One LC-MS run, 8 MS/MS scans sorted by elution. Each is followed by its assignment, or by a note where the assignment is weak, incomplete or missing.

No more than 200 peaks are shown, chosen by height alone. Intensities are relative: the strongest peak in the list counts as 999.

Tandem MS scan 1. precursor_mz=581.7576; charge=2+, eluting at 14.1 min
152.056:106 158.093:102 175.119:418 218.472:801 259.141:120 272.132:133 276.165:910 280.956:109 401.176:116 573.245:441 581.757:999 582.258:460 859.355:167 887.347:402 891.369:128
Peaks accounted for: {"175.119": "y1 +R", "276.165": "y2 +T", "891.369": "y8", "272.132": "b2 +RD", "401.176": "b3 +E", "887.347": "b8", "158.093": "y1-NH3", "259.141": "y2-NH3", "859.355": "a8", "573.245": "precursor-NH3^2", "581.757": "precursor^2", "582.258": "precursor^2 13C"}
Putative peptide: RDEEGNGETR (0.85); else something unlisted (0.15)
Chemical formula: C43H71N17O21 | Calculated monoisotopic mass: 1161.5010 Da

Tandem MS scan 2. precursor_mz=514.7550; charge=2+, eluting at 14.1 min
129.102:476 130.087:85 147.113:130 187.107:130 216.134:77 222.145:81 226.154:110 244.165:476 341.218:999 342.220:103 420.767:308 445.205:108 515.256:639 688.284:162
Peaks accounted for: {"147.113": "y1 +K", "244.165": "y2 +P", "341.218": "y3 +P", "688.284": "b7", "129.102": "y1-H2O", "130.087": "y1-NH3", "226.154": "y2-H2O", "216.134": "internal SK", "445.205": "internal DSKN", "342.220": "y3 13C"}
Putative peptide: AGDSKNDPPK (0.80); else something unlisted (0.20)

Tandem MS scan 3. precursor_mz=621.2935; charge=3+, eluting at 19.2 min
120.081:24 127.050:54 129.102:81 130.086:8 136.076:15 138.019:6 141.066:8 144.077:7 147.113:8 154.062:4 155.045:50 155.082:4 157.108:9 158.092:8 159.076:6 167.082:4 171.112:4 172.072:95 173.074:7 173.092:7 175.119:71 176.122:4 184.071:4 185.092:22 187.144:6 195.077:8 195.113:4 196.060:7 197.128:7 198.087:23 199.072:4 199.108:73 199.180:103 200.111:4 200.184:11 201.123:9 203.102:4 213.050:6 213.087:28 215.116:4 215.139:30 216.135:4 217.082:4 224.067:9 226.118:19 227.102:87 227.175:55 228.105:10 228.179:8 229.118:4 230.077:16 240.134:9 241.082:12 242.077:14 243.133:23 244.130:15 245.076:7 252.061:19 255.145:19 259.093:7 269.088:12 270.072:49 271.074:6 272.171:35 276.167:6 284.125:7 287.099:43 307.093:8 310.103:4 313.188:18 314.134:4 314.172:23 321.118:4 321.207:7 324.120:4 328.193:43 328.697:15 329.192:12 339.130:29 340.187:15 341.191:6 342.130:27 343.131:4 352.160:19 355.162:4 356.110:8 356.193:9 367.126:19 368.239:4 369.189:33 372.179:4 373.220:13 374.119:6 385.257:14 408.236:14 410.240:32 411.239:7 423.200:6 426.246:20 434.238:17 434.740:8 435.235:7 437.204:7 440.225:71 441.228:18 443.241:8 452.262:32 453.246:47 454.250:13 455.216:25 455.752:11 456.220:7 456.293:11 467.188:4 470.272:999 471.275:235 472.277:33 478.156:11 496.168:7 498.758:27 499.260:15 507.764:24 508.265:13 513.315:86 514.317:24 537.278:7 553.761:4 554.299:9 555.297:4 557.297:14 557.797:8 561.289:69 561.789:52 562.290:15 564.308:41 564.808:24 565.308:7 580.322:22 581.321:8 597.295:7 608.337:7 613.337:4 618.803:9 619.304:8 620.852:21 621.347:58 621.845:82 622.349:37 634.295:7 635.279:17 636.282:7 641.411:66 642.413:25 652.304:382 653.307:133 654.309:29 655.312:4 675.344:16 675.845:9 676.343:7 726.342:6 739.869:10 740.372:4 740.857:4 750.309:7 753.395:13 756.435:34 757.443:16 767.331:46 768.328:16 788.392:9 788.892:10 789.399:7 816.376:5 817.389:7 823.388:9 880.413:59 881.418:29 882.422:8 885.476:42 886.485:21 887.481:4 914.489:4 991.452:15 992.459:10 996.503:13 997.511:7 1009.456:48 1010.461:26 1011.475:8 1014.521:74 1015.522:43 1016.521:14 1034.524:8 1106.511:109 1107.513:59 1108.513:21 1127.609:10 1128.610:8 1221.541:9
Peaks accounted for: {"175.119": "y1 +R", "276.167": "y2 +T", "373.220": "y3 +P", "470.272": "y4 +P", "753.395": "y7 +PAD", "561.289": "y10^2 +PDR", "618.803": "y11^2 +D", "675.344": "y12^2 +L", "739.869": "y13^2 +E", "788.392": "y14^2 +P", "172.072": "b2 +GN", "287.099": "b3 +D", "157.108": "y1-H2O", "158.092": "y1-NH3", "356.193": "y3-NH3", "452.262": "y4-H2O", "453.246": "y4-NH3", "154.062": "b2-H2O", "155.045": "b2-NH3", "269.088": "b3-H2O", "270.072": "b3-NH3", "367.126": "b4-NH3", "496.168": "b5-NH3", "144.077": "a2", "284.125": "internal PAD", "324.120": "internal DPE-H2O", "340.187": "internal PEL", "342.130": "internal DPE", "369.189": "internal PDR", "440.225": "internal DRPA", "455.216": "internal DPEL", "537.278": "internal PDRPA", "652.304": "internal PDRPAD", "173.074": "b2 13C", "176.122": "y1 13C", "271.074": "b3-NH3 13C", "341.191": "internal PEL 13C", "343.131": "internal DPE 13C", "441.228": "internal DRPA 13C", "454.250": "y4-NH3 13C", "456.220": "internal DPEL 13C", "471.275": "y4 13C", "472.277": "y4 13C2", "561.789": "y10^2 13C", "562.290": "y10^2 13C2", "619.304": "y11^2 13C", "653.307": "internal PDRPAD 13C", "654.309": "internal PDRPAD 13C2", "655.312": "internal PDRPAD 13C3", "675.845": "y12^2 13C", "676.343": "y12^2 13C2", "740.372": "y13^2 13C", "788.892": "y14^2 13C", "789.399": "y14^2 13C2"}
Putative peptide: GNDPELDPDRPADPPTR (0.98)
Chemical formula: C77H120N24O30 | Calculated monoisotopic mass: 1860.8602 Da

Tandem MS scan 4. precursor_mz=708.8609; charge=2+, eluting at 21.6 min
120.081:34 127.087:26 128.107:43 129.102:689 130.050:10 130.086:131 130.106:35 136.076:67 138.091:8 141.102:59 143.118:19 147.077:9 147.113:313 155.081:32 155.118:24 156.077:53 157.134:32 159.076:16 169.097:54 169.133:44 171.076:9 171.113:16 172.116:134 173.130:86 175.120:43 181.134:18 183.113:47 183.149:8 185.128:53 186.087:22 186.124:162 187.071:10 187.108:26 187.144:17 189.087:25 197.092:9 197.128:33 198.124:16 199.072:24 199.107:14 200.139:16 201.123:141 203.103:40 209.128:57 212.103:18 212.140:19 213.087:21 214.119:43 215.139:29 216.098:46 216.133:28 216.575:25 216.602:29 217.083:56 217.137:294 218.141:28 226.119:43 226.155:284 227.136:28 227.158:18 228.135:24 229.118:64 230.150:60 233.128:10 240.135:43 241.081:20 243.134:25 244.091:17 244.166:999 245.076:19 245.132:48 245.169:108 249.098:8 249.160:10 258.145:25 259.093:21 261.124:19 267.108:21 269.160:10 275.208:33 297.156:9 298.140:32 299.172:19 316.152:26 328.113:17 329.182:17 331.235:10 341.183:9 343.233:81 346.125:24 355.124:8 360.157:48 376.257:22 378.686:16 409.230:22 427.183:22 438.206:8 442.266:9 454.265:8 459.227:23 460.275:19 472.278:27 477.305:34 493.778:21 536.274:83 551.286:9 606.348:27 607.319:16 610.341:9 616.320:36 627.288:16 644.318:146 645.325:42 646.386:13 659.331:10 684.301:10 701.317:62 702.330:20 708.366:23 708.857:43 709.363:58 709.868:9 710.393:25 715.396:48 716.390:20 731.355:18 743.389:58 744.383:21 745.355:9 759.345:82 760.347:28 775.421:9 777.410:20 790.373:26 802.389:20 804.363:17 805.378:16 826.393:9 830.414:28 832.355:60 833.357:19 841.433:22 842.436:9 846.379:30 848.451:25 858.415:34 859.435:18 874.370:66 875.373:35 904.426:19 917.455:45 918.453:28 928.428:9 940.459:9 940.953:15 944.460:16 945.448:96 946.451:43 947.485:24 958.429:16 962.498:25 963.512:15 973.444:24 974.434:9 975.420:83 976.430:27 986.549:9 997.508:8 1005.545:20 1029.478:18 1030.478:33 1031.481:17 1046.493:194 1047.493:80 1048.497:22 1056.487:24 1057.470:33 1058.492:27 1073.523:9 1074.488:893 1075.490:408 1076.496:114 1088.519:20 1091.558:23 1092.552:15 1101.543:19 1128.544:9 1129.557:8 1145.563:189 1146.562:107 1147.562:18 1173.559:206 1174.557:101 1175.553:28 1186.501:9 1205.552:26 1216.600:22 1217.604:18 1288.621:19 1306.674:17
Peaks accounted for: {"147.113": "y1 +K", "244.166": "y2 +P", "343.233": "y3 +V", "472.278": "y4 +E", "986.549": "y8", "493.778": "y8^2", "551.286": "y9^2 +D", "1216.600": "y10 +D", "659.331": "y11^2 +T", "201.123": "b2 +VT", "316.152": "b3 +D", "701.317": "b6 +DNR", "832.355": "b7 +M", "945.448": "b8 +L", "1074.488": "b9 +E", "1173.559": "b10 +V", "129.102": "y1-H2O", "130.086": "y1-NH3", "226.155": "y2-H2O", "227.136": "y2-NH3", "454.265": "y4-H2O", "183.113": "b2-H2O", "298.140": "b3-H2O", "684.301": "b6-NH3", "928.428": "b8-NH3", "1056.487": "b9-H2O", "1057.470": "b9-NH3", "627.288": "b11-NH3^2", "173.130": "a2", "804.363": "a7", "917.455": "a8", "1046.493": "a9", "1145.563": "a10", "708.857": "precursor^2", "169.133": "internal VP-CO", "189.087": "internal TD-CO", "197.128": "internal VP", "199.072": "internal TD-H2O", "215.139": "internal LE-CO", "217.083": "internal TD", "217.137": "internal ML-CO", "229.118": "internal EV", "243.134": "internal LE", "245.132": "internal ML", "130.106": "y1-H2O 13C", "218.141": "internal ML-CO 13C", "227.158": "y2-H2O 13C", "245.169": "y2 13C", "709.363": "precursor^2 13C", "709.868": "precursor^2 13C2", "833.357": "b7 13C", "918.453": "a8 13C", "946.451": "b8 13C", "1047.493": "a9 13C", "1048.497": "a9 13C2", "1075.490": "b9 13C", "1076.496": "b9 13C2", "1146.562": "a10 13C", "1147.562": "a10 13C2", "1174.557": "b10 13C", "1175.553": "b10 13C2", "1217.604": "y10 13C"}
Putative peptide: VTDDNRMLEVPK (0.99)
Chemical formula: C59H101N17O21S | Calculated monoisotopic mass: 1415.7079 Da

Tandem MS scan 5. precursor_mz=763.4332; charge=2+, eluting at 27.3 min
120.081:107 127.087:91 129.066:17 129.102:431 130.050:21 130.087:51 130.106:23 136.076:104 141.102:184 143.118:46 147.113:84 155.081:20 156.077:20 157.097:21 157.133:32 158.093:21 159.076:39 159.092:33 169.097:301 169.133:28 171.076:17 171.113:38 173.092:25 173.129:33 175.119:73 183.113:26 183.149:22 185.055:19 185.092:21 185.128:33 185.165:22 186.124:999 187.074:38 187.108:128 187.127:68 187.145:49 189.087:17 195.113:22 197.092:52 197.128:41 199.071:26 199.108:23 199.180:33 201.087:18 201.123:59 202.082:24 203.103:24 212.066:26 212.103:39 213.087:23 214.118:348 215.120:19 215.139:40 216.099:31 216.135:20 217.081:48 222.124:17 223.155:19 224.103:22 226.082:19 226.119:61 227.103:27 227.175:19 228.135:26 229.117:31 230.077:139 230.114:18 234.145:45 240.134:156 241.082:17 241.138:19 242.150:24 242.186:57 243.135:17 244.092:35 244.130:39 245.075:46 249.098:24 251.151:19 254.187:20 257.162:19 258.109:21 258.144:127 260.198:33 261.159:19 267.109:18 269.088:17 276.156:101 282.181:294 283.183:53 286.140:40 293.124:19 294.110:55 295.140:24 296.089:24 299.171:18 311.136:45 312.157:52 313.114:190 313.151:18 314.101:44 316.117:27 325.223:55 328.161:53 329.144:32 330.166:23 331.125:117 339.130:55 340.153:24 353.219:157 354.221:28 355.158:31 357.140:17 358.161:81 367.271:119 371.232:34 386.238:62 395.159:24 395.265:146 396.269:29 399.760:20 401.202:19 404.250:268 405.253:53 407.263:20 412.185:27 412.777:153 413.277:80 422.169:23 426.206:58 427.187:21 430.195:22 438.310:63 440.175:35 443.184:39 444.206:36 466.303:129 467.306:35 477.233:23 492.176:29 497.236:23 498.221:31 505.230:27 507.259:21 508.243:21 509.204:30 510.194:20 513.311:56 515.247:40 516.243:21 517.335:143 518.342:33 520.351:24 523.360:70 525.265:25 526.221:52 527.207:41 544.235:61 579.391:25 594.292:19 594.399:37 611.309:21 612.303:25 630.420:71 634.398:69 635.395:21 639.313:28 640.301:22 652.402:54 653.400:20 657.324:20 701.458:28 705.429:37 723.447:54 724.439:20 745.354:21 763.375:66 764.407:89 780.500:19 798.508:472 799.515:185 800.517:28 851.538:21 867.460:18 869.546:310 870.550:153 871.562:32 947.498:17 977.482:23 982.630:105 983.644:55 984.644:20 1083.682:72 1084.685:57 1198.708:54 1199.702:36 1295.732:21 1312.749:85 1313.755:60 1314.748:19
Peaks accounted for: {"147.113": "y1 +K", "276.156": "y2 +E", "404.250": "y3 +K", "517.335": "y4 +I", "630.420": "y5 +L", "701.458": "y6 +A", "798.508": "y7 +P", "399.760": "y7^2", "869.546": "y8 +A", "982.630": "y9 +I", "1083.682": "y10 +T", "1198.708": "y11 +D", "1312.749": "y12 +N", "214.118": "b2 +NV", "328.161": "b3 +N", "443.184": "b4 +D", "544.235": "b5 +T", "657.324": "b6 +I", "129.102": "y1-H2O", "130.087": "y1-NH3", "258.144": "y2-H2O", "386.238": "y3-H2O", "780.500": "y7-H2O", "851.538": "y8-H2O", "1295.732": "y12-NH3", "197.092": "b2-NH3", "311.136": "b3-NH3", "526.221": "b5-H2O", "527.207": "b5-NH3", "639.313": "b6-H2O", "640.301": "b6-NH3", "186.124": "a2", "516.243": "a5", "141.102": "internal AP-CO", "157.133": "internal IA-CO", "169.097": "internal AP", "185.128": "internal IA", "187.145": "internal TI-CO", "189.087": "internal DT-CO", "197.128": "internal TI-H2O", "199.071": "internal DT-H2O", "199.180": "internal LI-CO", "202.082": "internal ND-CO", "215.139": "internal TI", "217.081": "internal DT", "227.175": "internal LI", "230.077": "internal ND", "240.134": "internal APA", "242.186": "internal IK", "282.181": "internal IAP", "312.157": "internal DTI-H2O", "313.114": "internal NDT-H2O", "329.144": "internal VND", "330.166": "internal DTI", "331.125": "internal NDT", "353.219": "internal IAPA", "371.232": "internal IKE", "395.265": "internal PALI", "401.202": "internal DTIA", "430.195": "internal VNDT", "444.206": "internal NDTI", "523.360": "internal PALIK", "652.402": "internal PALIKE", "130.106": "y1-H2O 13C", "187.127": "a2 13C", "215.120": "b2 13C", "241.138": "internal APA 13C", "283.183": "internal IAP 13C", "354.221": "internal IAPA 13C", "396.269": "internal PALI 13C", "405.253": "y3 13C", "518.342": "y4 13C", "653.400": "internal PALIKE 13C", "799.515": "y7 13C", "800.517": "y7 13C2", "870.550": "y8 13C", "1084.685": "y10 13C", "1199.702": "y11 13C", "1313.755": "y12 13C", "1314.748": "y12 13C2"}
Putative peptide: NVNDTIAPALIKEK (0.99)
Chemical formula: C67H116N18O22 | Calculated monoisotopic mass: 1524.8512 Da

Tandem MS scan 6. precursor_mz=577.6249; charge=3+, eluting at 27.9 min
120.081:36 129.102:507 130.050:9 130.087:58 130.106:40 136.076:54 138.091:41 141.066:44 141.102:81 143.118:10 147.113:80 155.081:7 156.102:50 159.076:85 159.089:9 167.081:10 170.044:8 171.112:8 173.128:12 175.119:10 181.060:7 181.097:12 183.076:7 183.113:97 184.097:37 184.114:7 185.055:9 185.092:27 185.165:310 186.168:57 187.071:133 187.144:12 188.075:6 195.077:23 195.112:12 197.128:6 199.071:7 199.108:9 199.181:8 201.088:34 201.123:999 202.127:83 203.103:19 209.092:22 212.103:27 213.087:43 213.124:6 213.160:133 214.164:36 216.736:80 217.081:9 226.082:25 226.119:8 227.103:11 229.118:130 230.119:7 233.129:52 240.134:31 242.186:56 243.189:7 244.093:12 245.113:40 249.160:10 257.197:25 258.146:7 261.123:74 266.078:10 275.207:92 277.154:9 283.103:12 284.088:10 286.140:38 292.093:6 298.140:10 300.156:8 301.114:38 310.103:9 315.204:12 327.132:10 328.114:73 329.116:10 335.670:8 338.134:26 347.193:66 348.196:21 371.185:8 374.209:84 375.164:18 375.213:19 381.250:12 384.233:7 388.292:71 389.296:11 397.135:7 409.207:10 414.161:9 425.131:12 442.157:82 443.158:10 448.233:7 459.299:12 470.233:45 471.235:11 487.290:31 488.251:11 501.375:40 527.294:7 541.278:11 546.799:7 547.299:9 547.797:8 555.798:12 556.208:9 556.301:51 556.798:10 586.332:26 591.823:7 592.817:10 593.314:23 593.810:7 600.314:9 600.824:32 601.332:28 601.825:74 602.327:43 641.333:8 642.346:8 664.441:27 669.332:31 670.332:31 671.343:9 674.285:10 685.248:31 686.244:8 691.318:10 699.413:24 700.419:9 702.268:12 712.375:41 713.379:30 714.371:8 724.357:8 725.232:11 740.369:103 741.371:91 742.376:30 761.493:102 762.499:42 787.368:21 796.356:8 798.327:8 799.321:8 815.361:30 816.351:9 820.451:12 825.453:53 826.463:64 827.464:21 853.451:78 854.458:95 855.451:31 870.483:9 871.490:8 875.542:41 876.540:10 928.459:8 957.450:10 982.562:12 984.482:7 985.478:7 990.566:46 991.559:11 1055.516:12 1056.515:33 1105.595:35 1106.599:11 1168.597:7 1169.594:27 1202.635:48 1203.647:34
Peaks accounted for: {"147.113": "y1 +K", "275.207": "y2 +K", "388.292": "y3 +I", "501.375": "y4 +I", "664.441": "y5 +Y", "761.493": "y6 +P", "381.250": "y6^2", "875.542": "y7 +N", "990.566": "y8 +D", "1105.595": "y9 +D", "1202.635": "y10 +P", "601.825": "y10^2", "229.118": "b2 +DL", "286.140": "b3 +G", "129.102": "y1-H2O", "130.087": "y1-NH3", "257.197": "y2-H2O", "592.817": "y10-H2O^2", "593.314": "y10-NH3^2", "714.371": "y12-H2O^2", "201.123": "a2", "258.146": "a3", "283.103": "internal GEN-H2O", "300.156": "internal LGE", "301.114": "internal GEN", "327.132": "internal NPD", "328.114": "internal PDD", "374.209": "internal PYI", "375.164": "internal NPY", "442.157": "internal NPDD", "487.290": "internal PYII", "488.251": "internal NPYI", "702.268": "internal PDDNPY", "136.076": "immonium Y", "130.106": "y1-H2O 13C", "202.127": "a2 13C", "230.119": "b2 13C", "329.116": "internal PDD 13C", "375.213": "internal PYI 13C", "389.296": "y3 13C", "443.158": "internal NPDD 13C", "602.327": "y10^2 13C", "762.499": "y6 13C", "876.540": "y7 13C", "1106.599": "y9 13C", "1203.647": "y10 13C"}
Putative peptide: DLGENPDDNPYIIKK (0.99)
Chemical formula: C76H119N19O27 | Calculated monoisotopic mass: 1729.8523 Da

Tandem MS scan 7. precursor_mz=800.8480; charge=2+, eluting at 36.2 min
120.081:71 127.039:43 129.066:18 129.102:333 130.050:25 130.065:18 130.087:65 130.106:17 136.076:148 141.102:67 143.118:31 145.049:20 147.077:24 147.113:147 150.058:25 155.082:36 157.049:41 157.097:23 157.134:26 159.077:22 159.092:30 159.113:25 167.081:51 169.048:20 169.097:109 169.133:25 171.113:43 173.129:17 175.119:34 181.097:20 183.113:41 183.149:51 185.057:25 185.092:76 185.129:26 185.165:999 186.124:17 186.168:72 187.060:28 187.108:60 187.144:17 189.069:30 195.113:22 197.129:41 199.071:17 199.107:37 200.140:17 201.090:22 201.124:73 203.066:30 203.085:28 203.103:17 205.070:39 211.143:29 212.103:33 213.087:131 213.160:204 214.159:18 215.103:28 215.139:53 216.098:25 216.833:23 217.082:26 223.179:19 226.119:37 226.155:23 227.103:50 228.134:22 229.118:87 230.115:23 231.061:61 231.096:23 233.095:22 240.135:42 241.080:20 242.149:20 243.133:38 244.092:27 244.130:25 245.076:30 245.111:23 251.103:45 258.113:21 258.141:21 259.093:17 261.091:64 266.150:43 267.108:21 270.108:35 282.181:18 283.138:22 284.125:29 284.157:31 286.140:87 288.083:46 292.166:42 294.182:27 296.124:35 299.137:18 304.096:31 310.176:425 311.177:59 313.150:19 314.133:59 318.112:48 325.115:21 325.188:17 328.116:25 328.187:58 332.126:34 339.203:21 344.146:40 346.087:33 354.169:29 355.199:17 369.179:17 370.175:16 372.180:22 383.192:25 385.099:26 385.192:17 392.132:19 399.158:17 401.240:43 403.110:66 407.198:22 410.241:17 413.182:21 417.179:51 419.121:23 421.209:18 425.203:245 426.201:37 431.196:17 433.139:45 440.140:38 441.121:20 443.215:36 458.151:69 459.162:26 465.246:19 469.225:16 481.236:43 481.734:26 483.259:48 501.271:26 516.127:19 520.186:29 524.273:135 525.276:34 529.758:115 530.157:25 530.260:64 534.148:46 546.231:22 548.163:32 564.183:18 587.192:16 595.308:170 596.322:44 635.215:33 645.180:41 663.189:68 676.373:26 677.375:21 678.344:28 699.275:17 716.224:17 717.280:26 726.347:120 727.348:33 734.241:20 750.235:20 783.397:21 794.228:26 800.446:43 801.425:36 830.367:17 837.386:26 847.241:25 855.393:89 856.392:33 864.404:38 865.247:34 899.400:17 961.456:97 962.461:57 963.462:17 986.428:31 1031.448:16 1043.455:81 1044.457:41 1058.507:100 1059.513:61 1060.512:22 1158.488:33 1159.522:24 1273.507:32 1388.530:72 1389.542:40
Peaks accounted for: {"147.113": "y1 +K", "310.176": "y2 +Y", "425.203": "y3 +D", "524.273": "y4 +V", "595.308": "y5 +A", "726.347": "y6 +M", "855.393": "y7 +E", "986.428": "y8 +M", "1043.455": "y9 +G", "1158.488": "y10 +D", "1273.507": "y11 +D", "1388.530": "y12 +D", "213.160": "b2 +VI", "328.187": "b3 +D", "443.215": "b4 +D", "129.102": "y1-H2O", "130.087": "y1-NH3", "292.166": "y2-H2O", "407.198": "y3-H2O", "837.386": "y7-H2O", "185.165": "a2", "143.118": "internal AV-CO", "171.113": "internal AV", "187.108": "internal VD-CO", "189.069": "internal GM", "201.124": "internal ID-CO", "203.066": "internal DD-CO", "203.085": "internal MA", "215.103": "internal VD", "229.118": "internal ID", "231.061": "internal DD", "233.095": "internal ME-CO", "261.091": "internal ME", "286.140": "internal AVD", "288.083": "internal DDG", "304.096": "internal DGM", "318.112": "internal GME", "332.126": "internal EMA", "344.146": "internal IDD", "346.087": "internal DDD", "392.132": "internal MEM", "403.110": "internal DDDG", "417.179": "internal MAVD", "419.121": "internal DDGM", "431.196": "internal EMAV", "433.139": "internal DGME", "136.076": "immonium Y", "186.168": "a2 13C", "311.177": "y2 13C", "525.276": "y4 13C", "727.348": "y6 13C", "856.392": "y7 13C", "1044.457": "y9 13C", "1389.542": "y12 13C"}
Putative peptide: VIDDDGMEMAVDYK (0.99)
Chemical formula: C67H105N15O26S2 | Calculated monoisotopic mass: 1599.6797 Da

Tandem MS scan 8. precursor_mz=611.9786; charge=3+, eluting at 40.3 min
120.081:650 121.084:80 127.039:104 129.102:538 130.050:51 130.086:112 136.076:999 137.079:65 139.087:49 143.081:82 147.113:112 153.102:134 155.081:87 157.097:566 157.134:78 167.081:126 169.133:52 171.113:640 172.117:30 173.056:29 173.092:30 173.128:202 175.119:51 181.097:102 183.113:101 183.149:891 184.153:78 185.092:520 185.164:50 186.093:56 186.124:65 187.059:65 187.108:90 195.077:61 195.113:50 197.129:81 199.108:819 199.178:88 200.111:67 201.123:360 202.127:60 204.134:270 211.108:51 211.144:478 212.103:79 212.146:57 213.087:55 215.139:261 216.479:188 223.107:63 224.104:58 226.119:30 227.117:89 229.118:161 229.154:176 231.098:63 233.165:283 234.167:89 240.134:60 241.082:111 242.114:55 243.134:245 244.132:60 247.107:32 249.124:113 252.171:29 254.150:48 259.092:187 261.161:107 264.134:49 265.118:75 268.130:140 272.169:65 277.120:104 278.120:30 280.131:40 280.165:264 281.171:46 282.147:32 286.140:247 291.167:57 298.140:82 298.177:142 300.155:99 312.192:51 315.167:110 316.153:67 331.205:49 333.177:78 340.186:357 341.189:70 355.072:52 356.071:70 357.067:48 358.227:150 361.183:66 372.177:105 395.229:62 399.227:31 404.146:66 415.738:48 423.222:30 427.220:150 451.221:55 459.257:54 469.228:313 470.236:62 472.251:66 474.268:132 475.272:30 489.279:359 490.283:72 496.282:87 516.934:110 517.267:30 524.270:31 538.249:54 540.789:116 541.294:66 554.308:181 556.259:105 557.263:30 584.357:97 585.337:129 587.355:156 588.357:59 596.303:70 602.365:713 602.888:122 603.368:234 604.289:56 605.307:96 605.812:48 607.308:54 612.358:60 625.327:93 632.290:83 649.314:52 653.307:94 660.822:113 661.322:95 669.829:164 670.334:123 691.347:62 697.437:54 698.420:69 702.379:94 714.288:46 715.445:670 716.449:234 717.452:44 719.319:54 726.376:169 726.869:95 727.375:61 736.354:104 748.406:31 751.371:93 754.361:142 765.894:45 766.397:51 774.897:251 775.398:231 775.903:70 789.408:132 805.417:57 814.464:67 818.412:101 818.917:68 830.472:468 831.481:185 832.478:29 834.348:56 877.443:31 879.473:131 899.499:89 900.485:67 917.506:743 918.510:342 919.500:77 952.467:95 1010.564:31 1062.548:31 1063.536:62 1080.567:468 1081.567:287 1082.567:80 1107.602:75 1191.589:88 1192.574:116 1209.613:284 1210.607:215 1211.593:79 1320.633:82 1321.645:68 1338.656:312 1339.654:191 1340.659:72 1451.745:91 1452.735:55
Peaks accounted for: {"147.113": "y1 +K", "204.134": "y2 +G", "333.177": "y3 +E", "489.279": "y4 +R", "602.365": "y5 +L", "715.445": "y6 +I", "358.227": "y6^2", "830.472": "y7 +D", "415.738": "y7^2", "917.506": "y8 +S", "459.257": "y8^2", "1080.567": "y9 +Y", "540.789": "y9^2", "1209.613": "y10 +E", "605.307": "y10^2", "1338.656": "y11 +E", "669.829": "y11^2", "1451.745": "y12 +L", "726.376": "y12^2", "774.897": "y13^2 +P", "516.934": "y13^3", "818.412": "y14^2 +S", "199.108": "b2 +TP", "286.140": "b3 +S", "496.282": "b5 +PL", "625.327": "b6 +E", "754.361": "b7 +E", "129.102": "y1-H2O", "130.086": "y1-NH3", "186.124": "y2-H2O", "187.108": "y2-NH3", "315.167": "y3-H2O", "316.153": "y3-NH3", "472.251": "y4-NH3", "584.357": "y5-H2O", "585.337": "y5-NH3", "697.437": "y6-H2O", "698.420": "y6-NH3", "899.499": "y8-H2O", "900.485": "y8-NH3", "1062.548": "y9-H2O", "1063.536": "y9-NH3", "1191.589": "y10-H2O", "1192.574": "y10-NH3", "596.303": "y10-H2O^2", "1320.633": "y11-H2O", "660.822": "y11-H2O^2", "765.894": "y13-H2O^2", "181.097": "b2-H2O", "268.130": "b3-H2O", "607.308": "b6-H2O", "736.354": "b7-H2O", "171.113": "a2", "157.097": "internal PS-CO", "167.081": "internal PS-H2O", "183.149": "internal PL-CO", "185.092": "internal PS", "201.123": "internal DI-CO", "211.144": "internal PL", "215.139": "internal LE-CO", "229.118": "internal DI", "231.098": "internal EE-CO", "241.082": "internal EE-H2O", "243.134": "internal LE", "259.092": "internal EE", "264.134": "internal PSP-H2O", "280.165": "internal SPL-H2O", "282.147": "internal PSP", "298.177": "internal SPL", "340.186": "internal PLE", "372.177": "internal LEE", "395.229": "internal PSPL", "427.220": "internal SPLE", "469.228": "internal PLEE", "524.270": "internal PSPLE", "632.290": "internal PLEEY", "136.076": "immonium Y", "137.079": "immonium Y 13C", "172.117": "a2 13C", "184.153": "internal PL-CO 13C", "186.093": "internal PS 13C", "200.111": "b2 13C", "202.127": "internal DI-CO 13C", "212.146": "internal PL 13C", "281.171": "internal SPL-H2O 13C", "341.189": "internal PLE 13C", "470.236": "internal PLEE 13C", "490.283": "y4 13C", "517.267": "y13^3 13C", "541.294": "y9^2 13C", "603.368": "y5 13C", "605.812": "y10^2 13C", "661.322": "y11-H2O^2 13C", "670.334": "y11^2 13C", "716.449": "y6 13C", "717.452": "y6 13C2", "766.397": "y13-H2O^2 13C", "775.398": "y13^2 13C", "775.903": "y13^2 13C2", "818.917": "y14^2 13C", "831.481": "y7 13C", "832.478": "y7 13C2", "918.510": "y8 13C", "1081.567": "y9 13C", "1082.567": "y9 13C2", "1210.607": "y10 13C", "1321.645": "y11-H2O 13C", "1339.654": "y11 13C", "1340.659": "y11 13C2"}
Putative peptide: TPSPLEEYSDILREGK (0.99)
Chemical formula: C80H128N20O29 | Calculated monoisotopic mass: 1832.9156 Da

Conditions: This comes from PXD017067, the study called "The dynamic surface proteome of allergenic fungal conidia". Sample conditions: organism: Alternaria alternata; material: resting conidia. Protease for the digest: trypsin. Acquisition instrument: Q Exactive.